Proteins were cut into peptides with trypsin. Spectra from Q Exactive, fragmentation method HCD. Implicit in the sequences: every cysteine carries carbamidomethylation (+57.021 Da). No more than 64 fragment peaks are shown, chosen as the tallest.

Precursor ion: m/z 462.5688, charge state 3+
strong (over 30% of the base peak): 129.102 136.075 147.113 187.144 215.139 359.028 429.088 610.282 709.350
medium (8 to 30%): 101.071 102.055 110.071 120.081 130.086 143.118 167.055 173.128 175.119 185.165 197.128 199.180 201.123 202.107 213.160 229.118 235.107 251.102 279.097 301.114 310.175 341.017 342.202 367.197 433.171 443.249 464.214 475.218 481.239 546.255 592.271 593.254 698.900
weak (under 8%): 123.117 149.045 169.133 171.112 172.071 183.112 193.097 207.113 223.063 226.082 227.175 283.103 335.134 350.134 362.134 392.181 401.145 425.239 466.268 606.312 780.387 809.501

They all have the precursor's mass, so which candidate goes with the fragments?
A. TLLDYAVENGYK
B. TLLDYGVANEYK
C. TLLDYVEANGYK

A fits best. The matched b and y ions number 10 for A, 6 for B and 8 for C.

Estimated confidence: 99%
Ion assignments:
imm. E: 102.06
y1-H2O: 129.10
y1-NH3: 130.09
imm. Y: 136.08
internal-AV-CO: 143.12
y1: 147.11
internal-AV: 171.11
internal-NG: 172.07
a2: 187.14
b2-H2O: 197.13
internal-LL-CO: 199.18
internal-LD-CO: 201.12
internal-YA-CO: 207.11
b2: 215.14
internal-LL: 227.18
internal-LD: 229.12
internal-YA: 235.11
internal-DY-CO: 251.10
internal-DY: 279.10
internal-ENG-H2O: 283.10
internal-ENG: 301.11
y2: 310.18
internal-NGY: 335.13
internal-LLD: 342.20
internal-DYA: 350.13
y3: 367.20
internal-LDY: 392.18
b4-H2O: 425.24
b4: 443.25
y4-NH3: 464.21
y4: 481.24
y5-H2O: 592.27
y5-NH3: 593.25
b5: 606.31
y5: 610.28
y6: 709.35
y7: 780.39